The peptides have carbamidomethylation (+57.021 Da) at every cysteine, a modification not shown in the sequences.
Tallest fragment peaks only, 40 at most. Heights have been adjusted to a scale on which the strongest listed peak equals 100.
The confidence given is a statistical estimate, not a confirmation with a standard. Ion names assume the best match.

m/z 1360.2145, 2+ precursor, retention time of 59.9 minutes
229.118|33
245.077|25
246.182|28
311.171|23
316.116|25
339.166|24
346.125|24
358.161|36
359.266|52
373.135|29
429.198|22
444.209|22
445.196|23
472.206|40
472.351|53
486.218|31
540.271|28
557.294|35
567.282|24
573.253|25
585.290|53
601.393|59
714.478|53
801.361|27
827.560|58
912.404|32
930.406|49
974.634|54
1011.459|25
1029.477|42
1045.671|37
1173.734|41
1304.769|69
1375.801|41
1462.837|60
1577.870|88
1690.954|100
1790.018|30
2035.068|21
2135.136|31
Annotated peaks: 229.118 -> b2; 245.077 -> internal-DE; 246.182 -> y2; 316.116 -> internal-DEA; 346.125 -> internal-TDE; 358.161 -> b3; 359.266 -> y3; 373.135 -> internal-DEAG; 429.198 -> b4; 445.196 -> internal-VTDE; 472.351 -> y4; 486.218 -> b5; 557.294 -> a6; 567.282 -> b6-H2O; 585.290 -> b6; 601.393 -> y5; 714.478 -> y6; 801.361 -> b8; 827.560 -> y7; 912.404 -> b9-H2O; 930.406 -> b9; 974.634 -> y8; 1011.459 -> b10-H2O; 1029.477 -> b10; 1045.671 -> y9; 1173.734 -> y10; 1304.769 -> y11; 1375.801 -> y12; 1462.837 -> y13; 1577.870 -> y14; 1690.954 -> y15; 1790.018 -> y16; 2135.136 -> y19
Proposed sequence: LDEAGVTDEVLDSAMQAFLLEIIVK, 0.99
PTMs: none | Formula: C121H199N27O41S | Mass error: +3.9 ppm | Cleavages seen: 21 of 24 | Taxon: Homo sapiens | Neutral mass: 2718.414 Da

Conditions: Species sampled: Homo sapiens. Protein digestion was performed with trypsin. Fragmented by HCD.